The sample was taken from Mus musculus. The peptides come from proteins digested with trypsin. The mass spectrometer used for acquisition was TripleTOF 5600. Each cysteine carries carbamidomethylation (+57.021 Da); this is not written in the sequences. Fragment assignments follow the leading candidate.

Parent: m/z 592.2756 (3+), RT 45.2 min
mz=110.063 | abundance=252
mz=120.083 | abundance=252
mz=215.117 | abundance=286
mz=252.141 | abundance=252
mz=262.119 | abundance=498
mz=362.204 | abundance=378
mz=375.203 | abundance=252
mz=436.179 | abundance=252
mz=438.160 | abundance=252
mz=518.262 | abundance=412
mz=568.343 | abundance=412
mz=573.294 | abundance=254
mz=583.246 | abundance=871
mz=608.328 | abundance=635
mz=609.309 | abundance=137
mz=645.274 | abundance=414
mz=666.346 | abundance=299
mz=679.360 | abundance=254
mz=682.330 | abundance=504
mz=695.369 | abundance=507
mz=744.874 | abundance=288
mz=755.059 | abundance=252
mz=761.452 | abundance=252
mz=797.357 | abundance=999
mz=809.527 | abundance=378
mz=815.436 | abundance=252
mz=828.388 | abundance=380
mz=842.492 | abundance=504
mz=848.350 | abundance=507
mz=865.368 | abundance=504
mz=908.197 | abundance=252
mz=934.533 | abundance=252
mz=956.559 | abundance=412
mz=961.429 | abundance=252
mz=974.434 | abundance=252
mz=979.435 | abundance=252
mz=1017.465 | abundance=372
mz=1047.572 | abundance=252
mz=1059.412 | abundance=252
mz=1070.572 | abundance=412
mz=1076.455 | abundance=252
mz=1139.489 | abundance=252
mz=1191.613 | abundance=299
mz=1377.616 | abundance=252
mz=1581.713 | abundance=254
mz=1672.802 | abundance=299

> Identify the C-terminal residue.
K = lysine.

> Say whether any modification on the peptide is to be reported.
No.

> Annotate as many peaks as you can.
  436.179 y3 +CEK
  583.246 y4 +F
  682.330 y5 +V
  797.357 y6 +D
  1139.489 y9 +DNI
  865.368 b8
  848.350 b8-17
  961.429 b9-17
  1076.455 b10-17
  120.083 imm F

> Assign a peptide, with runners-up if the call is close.
NGDLHVDNIDVFCEK (99%)

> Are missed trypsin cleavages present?
Zero.

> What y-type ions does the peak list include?
y3, y4, y5, y6 and y9.

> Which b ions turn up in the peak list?
b8.